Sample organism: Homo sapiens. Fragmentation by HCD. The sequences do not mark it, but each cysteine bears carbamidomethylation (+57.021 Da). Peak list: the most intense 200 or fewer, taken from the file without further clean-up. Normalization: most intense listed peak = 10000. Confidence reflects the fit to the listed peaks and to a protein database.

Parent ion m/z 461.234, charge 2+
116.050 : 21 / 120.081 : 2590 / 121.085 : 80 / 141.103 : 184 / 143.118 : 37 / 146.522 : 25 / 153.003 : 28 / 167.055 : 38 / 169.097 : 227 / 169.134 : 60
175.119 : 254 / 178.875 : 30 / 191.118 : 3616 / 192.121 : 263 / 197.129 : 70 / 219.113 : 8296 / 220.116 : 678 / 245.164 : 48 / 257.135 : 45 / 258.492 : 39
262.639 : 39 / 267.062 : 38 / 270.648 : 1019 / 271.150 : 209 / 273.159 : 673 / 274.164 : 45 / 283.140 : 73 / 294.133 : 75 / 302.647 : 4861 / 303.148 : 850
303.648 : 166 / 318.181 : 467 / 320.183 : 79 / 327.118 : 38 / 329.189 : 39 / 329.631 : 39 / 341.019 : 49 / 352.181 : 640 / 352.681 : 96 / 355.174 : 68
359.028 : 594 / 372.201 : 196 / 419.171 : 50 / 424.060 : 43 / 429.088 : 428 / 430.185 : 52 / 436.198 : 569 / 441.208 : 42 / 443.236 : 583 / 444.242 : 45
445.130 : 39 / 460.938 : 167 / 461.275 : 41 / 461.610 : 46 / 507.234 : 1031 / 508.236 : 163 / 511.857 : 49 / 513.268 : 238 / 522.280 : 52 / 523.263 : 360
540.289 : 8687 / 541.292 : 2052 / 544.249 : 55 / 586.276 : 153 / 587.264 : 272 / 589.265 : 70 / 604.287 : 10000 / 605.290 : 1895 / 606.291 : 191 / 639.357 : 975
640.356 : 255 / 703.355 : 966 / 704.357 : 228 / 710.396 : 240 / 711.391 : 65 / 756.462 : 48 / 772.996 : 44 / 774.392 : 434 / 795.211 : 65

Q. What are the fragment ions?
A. 175.119: y1, 436.198: y3, 507.234: y4, 604.287: y5, 302.647: y5²⁺, 703.355: y6, 352.181: y6²⁺, 774.392: y7, 219.113: b2, 318.181: b3, 372.201: y3-CH4SO, 419.171: y3-NH3, 443.236: y4-CH4SO, 540.289: y5-CH4SO, 587.264: y5-NH3, 270.648: y5-CH4SO²⁺, 294.133: y5-NH3²⁺, 639.357: y6-CH4SO, 320.183: y6-CH4SO²⁺, 710.396: y7-CH4SO, 191.118: a2, 141.103: int(PA-CO), 169.097: int(PA), 169.134: int(VP-CO), 197.129: int(VP), 283.140: int(PAN), 120.081: imm. F, 121.085: imm. F isotope, 192.121: a2 isotope, 220.116: b2 isotope, 271.150: y5-CH4SO²⁺ isotope, 303.148: y5²⁺ isotope, 303.648: y5²⁺ 2nd isotope, 352.681: y6²⁺ isotope, 444.242: y4-CH4SO isotope, 508.236: y4 isotope, 541.292: y5-CH4SO isotope, 605.290: y5 isotope, 606.291: y5 2nd isotope, 640.356: y6-CH4SO isotope, 704.357: y6 isotope

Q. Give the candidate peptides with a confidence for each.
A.
#1 FAVPANM(ox)R 99%

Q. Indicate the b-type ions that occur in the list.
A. b2 and b3.

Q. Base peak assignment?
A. The peak at m/z 604.287 is the ion y5, which here means the last 5 residues (PANMR), charge 1+.

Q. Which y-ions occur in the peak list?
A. y1, y3, y4, y5, y6 and y7.